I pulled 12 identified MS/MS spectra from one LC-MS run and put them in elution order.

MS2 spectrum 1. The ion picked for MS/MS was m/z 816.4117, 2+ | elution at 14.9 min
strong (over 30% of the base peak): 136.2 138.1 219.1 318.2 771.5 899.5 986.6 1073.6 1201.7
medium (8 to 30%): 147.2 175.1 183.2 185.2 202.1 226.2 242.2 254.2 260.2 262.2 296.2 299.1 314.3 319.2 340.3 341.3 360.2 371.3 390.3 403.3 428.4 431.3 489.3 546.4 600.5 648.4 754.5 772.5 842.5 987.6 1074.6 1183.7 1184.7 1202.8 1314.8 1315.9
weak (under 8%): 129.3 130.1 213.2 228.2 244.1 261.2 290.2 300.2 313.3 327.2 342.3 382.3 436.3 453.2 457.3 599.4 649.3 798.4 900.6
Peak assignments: 219.1 -> b2, 771.5 -> y9, 318.2 -> b3, 1073.6 -> y13, 1201.7 -> y14, 986.6 -> y12, 899.5 -> y11, 1074.6 -> y13 iso1, 1202.8 -> y14 iso1, 202.1 -> b2-NH3, 1314.8 -> y15, 1184.7 -> y14-NH3, 431.3 -> b4, 390.3 -> y4, 754.5 -> y9-NH3, 1315.9 -> y15 iso1, 175.1 -> y1, 262.2 -> y2, 403.3 -> a4, 489.3 -> y5, 987.6 -> y12 iso1, 842.5 -> y10, 1183.7 -> y14-H2O, 546.4 -> y6, 900.6 -> y11 iso1, 290.2 -> a3, 244.1 -> y2-H2O, 599.4 -> y7-H2O
Sequences that fit: {"AM(+15.99)VLQSSGAPGAGVAGSR": "very high"}
Matched intensity: 64% | From protein: Insulin-like growth factor 2 mRNA-binding protein 1 isoform X1 (LOC410398, A0A7M7SRB1)

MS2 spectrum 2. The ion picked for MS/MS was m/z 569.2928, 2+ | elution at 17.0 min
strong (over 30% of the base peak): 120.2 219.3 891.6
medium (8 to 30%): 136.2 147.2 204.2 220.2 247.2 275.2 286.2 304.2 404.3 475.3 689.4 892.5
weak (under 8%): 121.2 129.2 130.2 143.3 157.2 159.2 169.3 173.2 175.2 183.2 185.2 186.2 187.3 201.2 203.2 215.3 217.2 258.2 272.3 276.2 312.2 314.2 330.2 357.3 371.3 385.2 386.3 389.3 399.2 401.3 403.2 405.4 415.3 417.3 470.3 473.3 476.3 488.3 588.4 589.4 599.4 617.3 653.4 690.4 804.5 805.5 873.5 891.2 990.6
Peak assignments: 219.3 -> a2, 891.6 -> y9, 275.2 -> y3, 475.3 -> y5, 247.2 -> b2, 892.5 -> y9 iso1, 404.3 -> y4, 204.2 -> y2, 689.4 -> y7, 147.2 -> y1, 386.3 -> y4-H2O, 129.2 -> y1-H2O, 588.4 -> y6, 187.3 -> y2-NH3, 804.5 -> y8, 186.2 -> y2-H2O, 690.4 -> y7 iso1, 476.3 -> y5 iso1, 873.5 -> y9-H2O, 589.4 -> y6 iso1, 805.5 -> y8 iso1, 990.6 -> y10, 405.4 -> y4 iso1, 258.2 -> y3-NH3
Sequences that fit: {"FVSDTLAEAGK": "very high"}
Matched intensity: 53% | From protein: Zinc finger RNA-binding protein isoform X1 (552046, A0A7M7GMW9)

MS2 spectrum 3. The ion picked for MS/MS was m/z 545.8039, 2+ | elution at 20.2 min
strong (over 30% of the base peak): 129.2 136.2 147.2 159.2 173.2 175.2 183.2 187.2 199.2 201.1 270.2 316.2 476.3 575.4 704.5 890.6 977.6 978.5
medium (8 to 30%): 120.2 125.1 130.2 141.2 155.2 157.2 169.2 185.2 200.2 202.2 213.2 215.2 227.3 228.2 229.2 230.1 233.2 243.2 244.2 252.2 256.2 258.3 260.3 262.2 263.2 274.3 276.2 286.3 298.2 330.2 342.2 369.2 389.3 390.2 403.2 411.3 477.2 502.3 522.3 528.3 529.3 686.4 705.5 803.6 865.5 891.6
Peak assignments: 173.2 -> a2, 201.1 -> b2, 704.5 -> y6, 476.3 -> y4, 890.6 -> y8, 147.2 -> y1, 575.4 -> y5, 977.6 -> y9, 183.2 -> b2-H2O, 129.2 -> y1-H2O, 270.2 -> b3-H2O, 978.5 -> y9 iso1, 389.3 -> y3, 705.5 -> y6 iso1, 258.3 -> y2-H2O, 803.6 -> y7, 891.6 -> y8 iso1, 276.2 -> y2, 477.2 -> y4 iso1, 686.4 -> y6-H2O, 260.3 -> a3, 369.2 -> b4-H2O
Sequences that fit: {"LSSVEVSLEK": "very high"}
Matched intensity: 51% | From protein: Nucleoprotein TPR isoform X1 (LOC413792, A0A7M7MP33)

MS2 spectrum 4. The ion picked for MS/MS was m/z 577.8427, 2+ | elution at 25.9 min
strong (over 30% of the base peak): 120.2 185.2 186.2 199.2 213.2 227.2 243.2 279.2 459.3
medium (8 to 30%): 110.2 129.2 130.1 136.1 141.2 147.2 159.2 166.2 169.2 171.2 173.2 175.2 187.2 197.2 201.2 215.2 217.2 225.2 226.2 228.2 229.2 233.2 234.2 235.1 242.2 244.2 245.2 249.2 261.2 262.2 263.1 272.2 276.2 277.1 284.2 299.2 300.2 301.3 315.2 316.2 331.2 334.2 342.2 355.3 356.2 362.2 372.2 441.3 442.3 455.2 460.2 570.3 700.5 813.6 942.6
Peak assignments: 185.2 -> a2, 459.3 -> y4, 213.2 -> b2, 243.2 -> y2-H2O, 261.2 -> y2, 129.2 -> y1-H2O, 570.3 -> y5-NH3, 342.2 -> b3, 460.2 -> y4 iso1, 700.5 -> y6, 147.2 -> y1, 441.3 -> y4-H2O, 942.6 -> y8, 813.6 -> y7, 362.2 -> y3, 455.2 -> b4
Sequences that fit: {"VLEILQPTNK": "very high"}
Matched intensity: 40% | From protein: Sequestosome-1 (LOC408686, A0A7M7R5H0)

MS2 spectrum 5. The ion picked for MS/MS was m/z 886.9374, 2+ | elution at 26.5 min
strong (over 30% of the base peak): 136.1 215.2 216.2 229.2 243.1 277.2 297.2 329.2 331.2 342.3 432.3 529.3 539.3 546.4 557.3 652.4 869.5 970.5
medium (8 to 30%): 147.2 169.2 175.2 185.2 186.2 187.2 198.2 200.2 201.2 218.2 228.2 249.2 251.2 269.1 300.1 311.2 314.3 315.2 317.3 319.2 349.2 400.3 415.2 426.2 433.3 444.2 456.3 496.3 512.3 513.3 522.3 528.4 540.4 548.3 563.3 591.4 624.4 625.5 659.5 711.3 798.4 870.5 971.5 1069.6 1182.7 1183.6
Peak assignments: 243.1 -> b2, 869.5 -> y8, 970.5 -> y9, 215.2 -> a2, 136.1 -> imm. Y, 433.3 -> y4, 201.2 -> y2-NH3, 798.4 -> y7, 147.2 -> y1, 300.1 -> b3, 1069.6 -> y10, 870.5 -> y8 iso1, 711.3 -> y6, 218.2 -> y2, 971.5 -> y9 iso1, 1182.7 -> y11, 400.3 -> a4, 548.3 -> y5, 200.2 -> y2-H2O, 591.4 -> b5, 1183.6 -> y11 iso1, 319.2 -> y3, 563.3 -> a5
Sequences that fit: {"IEGQYLVTASYDNTAK": "very high"}
Matched intensity: 32% | From protein: U4/U6 small nuclear ribonucleoprotein Prp4 (409689, A0A7M7R623)

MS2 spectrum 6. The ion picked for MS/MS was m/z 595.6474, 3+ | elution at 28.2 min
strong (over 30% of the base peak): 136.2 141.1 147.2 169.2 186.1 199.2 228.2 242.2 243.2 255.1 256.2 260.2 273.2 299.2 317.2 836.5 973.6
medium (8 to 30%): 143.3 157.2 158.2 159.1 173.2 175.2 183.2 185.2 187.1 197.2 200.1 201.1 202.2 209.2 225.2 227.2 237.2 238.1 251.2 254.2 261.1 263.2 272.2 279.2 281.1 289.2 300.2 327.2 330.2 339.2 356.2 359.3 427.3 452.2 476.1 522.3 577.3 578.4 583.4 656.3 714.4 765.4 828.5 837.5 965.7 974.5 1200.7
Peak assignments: 186.1 -> b2, 147.2 -> y1, 136.2 -> imm. Y, 260.2 -> y2, 242.2 -> y2-H2O, 836.5 -> y7, 255.1 -> b3-H2O, 973.6 -> y8, 273.2 -> b3, 327.2 -> b4-NH3, 974.5 -> y8 iso1, 158.2 -> a2, 1200.7 -> y10, 765.4 -> y6, 359.3 -> y3, 837.5 -> y7 iso1, 522.3 -> y4
Sequences that fit: {"ANSALQNLHANEYVIK": "very high"}
Matched intensity: 39% | From protein: Succinate--CoA ligase [GDP-forming] subunit beta, mitochondrial (LOC725169, A0A7M7L8V2)

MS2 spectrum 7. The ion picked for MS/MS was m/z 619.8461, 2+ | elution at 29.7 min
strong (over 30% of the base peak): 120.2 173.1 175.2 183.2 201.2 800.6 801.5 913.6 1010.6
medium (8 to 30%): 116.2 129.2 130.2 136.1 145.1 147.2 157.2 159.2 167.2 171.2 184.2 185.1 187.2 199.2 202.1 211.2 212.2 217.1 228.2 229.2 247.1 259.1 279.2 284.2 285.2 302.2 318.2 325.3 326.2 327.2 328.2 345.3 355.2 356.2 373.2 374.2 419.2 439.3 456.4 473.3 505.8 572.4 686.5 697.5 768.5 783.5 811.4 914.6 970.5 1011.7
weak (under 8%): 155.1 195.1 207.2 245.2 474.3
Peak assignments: 201.2 -> a2, 800.6 -> y7, 913.6 -> y8, 1010.6 -> y9, 175.2 -> y1, 801.5 -> y7 iso1, 229.2 -> b2, 473.3 -> y4, 211.2 -> b2-H2O, 345.3 -> y3, 686.5 -> y6, 572.4 -> y5, 1011.7 -> y9 iso1, 505.8 -> y9++, 326.2 -> b3, 783.5 -> y7-NH3, 914.6 -> y8 iso1, 439.3 -> b4, 157.2 -> y1-H2O, 474.3 -> y4 iso1
Sequences that fit: {"DLPINNVQGLR": "very high"}
Matched intensity: 43% | From protein: Transferrin (Tsf1, Q86PH6)

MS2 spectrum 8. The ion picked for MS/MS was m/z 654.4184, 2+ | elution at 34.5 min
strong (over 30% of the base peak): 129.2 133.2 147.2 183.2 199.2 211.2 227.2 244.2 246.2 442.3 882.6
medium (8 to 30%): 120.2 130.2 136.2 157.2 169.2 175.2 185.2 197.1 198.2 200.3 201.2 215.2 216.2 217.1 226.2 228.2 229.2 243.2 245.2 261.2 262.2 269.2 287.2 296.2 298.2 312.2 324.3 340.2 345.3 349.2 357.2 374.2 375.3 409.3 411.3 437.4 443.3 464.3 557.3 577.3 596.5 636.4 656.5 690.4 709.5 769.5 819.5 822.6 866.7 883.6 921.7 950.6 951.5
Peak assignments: 442.3 -> y4, 129.2 -> y1-H2O, 147.2 -> y1, 246.2 -> y2, 882.6 -> y8, 199.2 -> b2-NH3, 296.2 -> b3-NH3, 769.5 -> y7, 883.6 -> y8 iso1, 866.7 -> b8, 557.3 -> y5, 229.2 -> y2-NH3, 345.3 -> y3, 216.2 -> b2, 443.3 -> y4 iso1, 656.5 -> y6, 409.3 -> b4-NH3
Sequences that fit: {"KSPILLVDPVVK": "very high"}
Matched intensity: 32% | From protein: NADH-cytochrome b5 reductase (413189, A0A7M7R6H5)

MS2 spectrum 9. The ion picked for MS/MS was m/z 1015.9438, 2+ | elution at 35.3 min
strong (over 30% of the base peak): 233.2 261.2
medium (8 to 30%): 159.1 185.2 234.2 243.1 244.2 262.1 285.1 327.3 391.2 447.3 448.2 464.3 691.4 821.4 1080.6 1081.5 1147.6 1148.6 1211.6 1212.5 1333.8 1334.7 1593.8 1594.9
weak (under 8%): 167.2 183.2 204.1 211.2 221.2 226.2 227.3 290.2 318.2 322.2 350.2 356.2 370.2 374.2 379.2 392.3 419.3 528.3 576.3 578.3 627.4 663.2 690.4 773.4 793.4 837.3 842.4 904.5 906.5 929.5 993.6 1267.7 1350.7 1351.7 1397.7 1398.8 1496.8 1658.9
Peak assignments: 233.2 -> a2, 261.2 -> b2, 244.2 -> y2, 159.1 -> imm. W, 1080.6 -> y9, 1211.6 -> y10, 391.2 -> y3, 243.1 -> b2-H2O, 1081.5 -> y9 iso1, 691.4 -> y5, 528.3 -> y4, 356.2 -> b3-H2O, 906.5 -> y7, 1397.7 -> y11, 690.4 -> y11-H2O++, 993.6 -> y8, 227.3 -> y2-NH3, 226.2 -> y2-H2O, 392.3 -> y3 iso1
Sequences that fit: {"EMLPYWMSSSQYHM(+15.99)PK": "very high"}
Matched intensity: 48% | From protein: Hexamerin 70c (Hex70c, A0A8U1C2Y4)

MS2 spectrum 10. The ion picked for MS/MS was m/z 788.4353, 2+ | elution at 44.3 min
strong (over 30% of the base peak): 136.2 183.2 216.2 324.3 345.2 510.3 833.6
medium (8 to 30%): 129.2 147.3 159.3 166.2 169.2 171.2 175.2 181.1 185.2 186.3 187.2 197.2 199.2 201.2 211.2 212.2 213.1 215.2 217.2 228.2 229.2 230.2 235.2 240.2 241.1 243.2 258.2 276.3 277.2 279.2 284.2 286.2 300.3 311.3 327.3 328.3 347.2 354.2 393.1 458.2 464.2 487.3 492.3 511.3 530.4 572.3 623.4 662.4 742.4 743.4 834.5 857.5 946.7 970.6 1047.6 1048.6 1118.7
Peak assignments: 216.2 -> b2, 833.6 -> y7, 345.2 -> b3, 136.2 -> imm. Y, 510.3 -> y4, 199.2 -> b2-NH3, 258.2 -> y2-H2O, 834.5 -> y7 iso1, 1048.6 -> b10-H2O, 623.4 -> y5, 147.3 -> y1, 347.2 -> y3, 129.2 -> y1-H2O, 1118.7 -> y10, 458.2 -> b4, 946.7 -> y8, 276.3 -> y2, 492.3 -> y4-H2O, 327.3 -> b3-H2O, 1047.6 -> y9
Sequences that fit: {"SQELATLPILYAEK": "very high"}
Matched intensity: 43% | From protein: NADH dehydrogenase [ubiquinone] 1 alpha subcomplex subunit 13 (102653862, A0A7M7GN35)

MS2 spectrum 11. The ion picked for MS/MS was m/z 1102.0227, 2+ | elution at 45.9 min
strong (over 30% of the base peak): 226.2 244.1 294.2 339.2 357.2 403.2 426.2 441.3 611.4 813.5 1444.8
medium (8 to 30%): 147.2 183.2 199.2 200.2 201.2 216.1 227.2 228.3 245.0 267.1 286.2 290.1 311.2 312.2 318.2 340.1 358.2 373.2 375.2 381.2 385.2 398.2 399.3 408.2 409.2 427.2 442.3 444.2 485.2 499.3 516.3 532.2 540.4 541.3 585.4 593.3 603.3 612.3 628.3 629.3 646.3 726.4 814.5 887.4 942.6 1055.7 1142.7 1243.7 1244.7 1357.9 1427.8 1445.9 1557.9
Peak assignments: 244.1 -> b2, 441.3 -> y3, 294.2 -> y2, 611.4 -> y5, 226.2 -> b2-H2O, 426.2 -> b4-H2O, 357.2 -> b3, 1444.8 -> y13, 339.2 -> b3-H2O, 813.5 -> y7, 540.4 -> y4, 147.2 -> y1, 1142.7 -> y10, 942.6 -> y8, 1445.9 -> y13 iso1, 1055.7 -> y9, 444.2 -> b4, 1243.7 -> y11 or b12-H2O, 442.3 -> y3 iso1, 216.1 -> a2, 726.4 -> y6, 646.3 -> b6, 629.3 -> b6-NH3, 358.2 -> b3 iso1, 612.3 -> y5 iso1, 814.5 -> y7 iso1, 628.3 -> b6-H2O, 541.3 -> y4 iso1, 1557.9 -> y14
Sequences that fit: {"ENLSSDISNTSLESDAVFFK": "very high"}
Matched intensity: 64% | From protein: Peroxisomal multifunctional enzyme type 2 (LOC409986, A0A7M7H4U4)

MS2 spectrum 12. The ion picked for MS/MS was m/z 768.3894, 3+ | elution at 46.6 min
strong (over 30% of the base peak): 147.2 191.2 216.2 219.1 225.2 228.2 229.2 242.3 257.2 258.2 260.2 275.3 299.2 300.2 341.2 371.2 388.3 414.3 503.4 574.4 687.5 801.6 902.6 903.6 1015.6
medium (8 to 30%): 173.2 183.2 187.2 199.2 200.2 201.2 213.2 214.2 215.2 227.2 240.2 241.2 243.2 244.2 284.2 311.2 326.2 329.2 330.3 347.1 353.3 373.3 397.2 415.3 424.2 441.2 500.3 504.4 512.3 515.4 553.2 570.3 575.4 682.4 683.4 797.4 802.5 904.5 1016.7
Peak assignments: 242.3 -> b2, 902.6 -> y8, 503.4 -> y4, 574.4 -> y5, 801.6 -> y7, 388.3 -> y3, 903.6 -> y8 iso1, 1015.6 -> y9, 147.2 -> y1, 687.5 -> y6, 371.2 -> b3, 225.2 -> b2-NH3, 257.2 -> y2-H2O, 275.3 -> y2, 575.4 -> y5 iso1, 353.3 -> b3-H2O, 1016.7 -> y9 iso1, 504.4 -> y4 iso1, 802.5 -> y7 iso1, 500.3 -> b4
Sequences that fit: {"LQEENNTLSMQLTNLADLQK": "very high"}
Matched intensity: 40% | From protein: Kinectin isoform X1 (LOC409414, A0A7M7L2R2)

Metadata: The analysed material came from Apis mellifera. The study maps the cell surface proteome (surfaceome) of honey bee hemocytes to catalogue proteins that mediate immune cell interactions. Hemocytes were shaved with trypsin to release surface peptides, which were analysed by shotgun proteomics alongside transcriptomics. Hemolymph hemocytes pelleted, washed with EDTA-DPBS or EDTA-ABC, cell-surface shaving with trypsin 1 h at 37°C, supernatant further digested 16 h, Omix tip cleanup; nano LC (uPAC column) on Orbitrap Exploris 240, 60 min DDA shotgun. Conditions of this sample: material: hemocytes; extract: cell-surface tryptic shaving peptides. The digestion used trypsin. Acquisition: HCD on Orbitrap Exploris 240. Fragment masses are of low resolution, good to about 0.5 m/z.